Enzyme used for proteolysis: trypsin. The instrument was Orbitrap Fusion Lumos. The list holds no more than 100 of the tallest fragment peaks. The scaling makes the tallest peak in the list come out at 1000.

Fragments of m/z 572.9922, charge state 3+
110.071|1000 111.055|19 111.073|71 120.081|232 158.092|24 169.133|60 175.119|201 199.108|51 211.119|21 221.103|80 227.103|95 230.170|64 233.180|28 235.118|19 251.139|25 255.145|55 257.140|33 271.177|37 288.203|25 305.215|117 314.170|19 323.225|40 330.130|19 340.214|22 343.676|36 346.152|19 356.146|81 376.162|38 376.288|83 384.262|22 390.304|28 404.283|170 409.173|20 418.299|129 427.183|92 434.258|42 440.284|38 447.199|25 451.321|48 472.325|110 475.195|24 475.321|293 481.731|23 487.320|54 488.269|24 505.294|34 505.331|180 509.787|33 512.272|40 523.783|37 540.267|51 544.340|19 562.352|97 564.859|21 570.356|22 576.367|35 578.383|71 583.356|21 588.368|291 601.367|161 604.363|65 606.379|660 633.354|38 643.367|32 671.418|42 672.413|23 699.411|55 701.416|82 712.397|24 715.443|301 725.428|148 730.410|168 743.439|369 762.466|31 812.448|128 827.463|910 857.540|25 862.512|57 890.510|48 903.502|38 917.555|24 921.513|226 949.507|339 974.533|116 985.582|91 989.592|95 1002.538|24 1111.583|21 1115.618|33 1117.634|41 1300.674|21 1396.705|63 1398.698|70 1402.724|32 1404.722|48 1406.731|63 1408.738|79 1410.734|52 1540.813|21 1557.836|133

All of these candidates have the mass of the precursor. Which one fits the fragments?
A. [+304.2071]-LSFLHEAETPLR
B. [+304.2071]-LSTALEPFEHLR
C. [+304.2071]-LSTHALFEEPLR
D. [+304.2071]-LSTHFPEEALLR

D
Matched ions (b and y): 4 for A, 6 for B, 9 for C and 13 for D.

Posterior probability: 0.99
Labelled peaks: y1 175.119, y2 288.203, y4 472.325, y5 601.367, y6 730.410, y7 827.463, y8 974.533, y9 1111.583, b1 418.299, b2 505.331, b3 606.379, b4 743.439, b5 890.510, y1-NH3 158.092, y2-NH3 271.177, y3-NH3 384.262, y5-H2O 583.356, y6-H2O 712.397, b2-H2O 487.320, b3-H2O 588.368, b4-H2O 725.428, a1 390.304, a3 578.383, a4 715.443, a5 862.512, int PE-CO 199.108, int PE 227.103, int EAL 314.170, int EEA 330.130, int PEE 356.146, int PEEA 427.183, int PEEAL 540.267, immonium H 110.071, immonium F 120.081, intact tag 305.215, immonium H M+1 111.073